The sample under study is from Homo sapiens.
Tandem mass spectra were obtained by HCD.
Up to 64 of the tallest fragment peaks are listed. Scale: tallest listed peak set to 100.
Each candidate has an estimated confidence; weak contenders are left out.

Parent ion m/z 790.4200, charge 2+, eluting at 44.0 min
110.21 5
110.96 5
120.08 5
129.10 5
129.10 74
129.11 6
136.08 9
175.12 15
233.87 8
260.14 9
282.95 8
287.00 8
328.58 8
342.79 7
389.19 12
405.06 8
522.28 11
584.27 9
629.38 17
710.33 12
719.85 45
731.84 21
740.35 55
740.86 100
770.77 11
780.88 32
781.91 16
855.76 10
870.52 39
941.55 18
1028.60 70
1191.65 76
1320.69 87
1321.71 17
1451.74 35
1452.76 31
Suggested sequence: KMEYSAQLQAALAR (99%)
Molecular formula: C68H114N20O21S; Intensity explained: 46%; Neutral mass: 1578.825 Da; Order taken from the database: Q7-L8, Q9-A13
Fragment annotation:
  175.12 y1
  629.38 y6
  870.52 y8
  941.55 y9
  1028.60 y10
  1191.65 y11
  1320.69 y12
  1451.74 y13
  260.14 b2
  389.19 b3
  710.33 b6
  781.91 parent-NH3²⁺
  136.08 Y immonium